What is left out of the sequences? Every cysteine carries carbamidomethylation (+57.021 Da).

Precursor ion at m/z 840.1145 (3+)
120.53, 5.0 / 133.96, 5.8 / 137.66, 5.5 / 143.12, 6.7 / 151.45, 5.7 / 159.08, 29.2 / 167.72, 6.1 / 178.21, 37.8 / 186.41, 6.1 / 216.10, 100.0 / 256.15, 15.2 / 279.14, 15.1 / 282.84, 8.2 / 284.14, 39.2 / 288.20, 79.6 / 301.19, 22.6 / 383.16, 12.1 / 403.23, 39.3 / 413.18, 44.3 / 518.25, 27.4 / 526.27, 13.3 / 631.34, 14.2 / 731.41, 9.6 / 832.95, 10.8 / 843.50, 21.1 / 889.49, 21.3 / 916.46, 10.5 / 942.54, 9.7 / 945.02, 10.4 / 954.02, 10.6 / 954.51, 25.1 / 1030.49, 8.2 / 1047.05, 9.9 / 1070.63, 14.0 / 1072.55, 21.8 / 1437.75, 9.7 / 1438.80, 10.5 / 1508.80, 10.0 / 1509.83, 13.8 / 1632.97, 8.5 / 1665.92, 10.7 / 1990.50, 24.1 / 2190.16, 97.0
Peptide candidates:
- SAGLPWELGVAETHQVLVLN(deam)DLR (confidence 99%)
Monoisotopic mass: 2517.3227 Da
Precursor mass error: -0.4 ppm
Share of listed intensity explained: 69%
Backbone bonds with an ion: 16 of 22
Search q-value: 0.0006
Measured neutral mass: 2517.322 Da
Peak labels: b2 159.08 | b3 216.10 | int PW-CO 256.15 | int PW 284.14 | y2 288.20 | y3 403.23 | int PWE 413.18 | y4 518.25 | int LPWE 526.27 | y5 631.34 | y15++ 832.95 | y7 843.50 | y16++ 889.49 | y8 942.54 | y17-H2O++ 945.02 | y17++ 954.02 | y18++ 1047.05 | y9 1070.63 | y12 1437.75 | y13 1508.80 | y19 2190.16

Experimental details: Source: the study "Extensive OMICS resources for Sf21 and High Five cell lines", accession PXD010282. The study covers Spodoptera frugiperda and Trichoplusia ni. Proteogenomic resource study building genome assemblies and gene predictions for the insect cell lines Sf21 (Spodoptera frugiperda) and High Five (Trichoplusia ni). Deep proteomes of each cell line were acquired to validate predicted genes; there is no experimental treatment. Sample details: strain: High Five; material: cells; extract: tryptic peptides, high pH reversed-phase prefractionated; method: MaxQuant Andromeda peak list, HCD FTMS. Proteins were subjected to digestion with trypsin. Note that fragments of known charge are reported as if singly charged.